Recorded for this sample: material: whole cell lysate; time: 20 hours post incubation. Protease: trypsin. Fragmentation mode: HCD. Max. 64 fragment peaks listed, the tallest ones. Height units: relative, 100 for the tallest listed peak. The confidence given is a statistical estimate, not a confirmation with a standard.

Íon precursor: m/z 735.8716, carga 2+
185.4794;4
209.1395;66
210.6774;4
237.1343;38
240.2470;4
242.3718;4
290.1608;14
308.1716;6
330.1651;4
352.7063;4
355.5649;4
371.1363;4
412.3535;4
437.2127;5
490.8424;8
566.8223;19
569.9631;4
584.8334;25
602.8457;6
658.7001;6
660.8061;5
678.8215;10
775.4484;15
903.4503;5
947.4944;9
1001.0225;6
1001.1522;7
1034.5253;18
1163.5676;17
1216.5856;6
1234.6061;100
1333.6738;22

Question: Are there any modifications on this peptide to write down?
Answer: No.

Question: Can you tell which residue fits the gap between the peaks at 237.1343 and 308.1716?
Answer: The observed gap, 71.0373, agrees with the residue mass of alanine (A), 71.0371.

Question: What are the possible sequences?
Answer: HVAESGDTIWTVR
Reliability: 99%

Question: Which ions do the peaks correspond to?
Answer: y11 at 1234.6061, a2 at 209.1395, b2 at 237.1343, y12 at 1333.6738, y9 at 1034.5253, y10 at 1163.5676, y6 at 775.4484, b3-H2O at 290.1608, y8 at 947.4944, y11-H2O at 1216.5856, b3 at 308.1716, b4 at 437.2127, DTI internal at 330.1651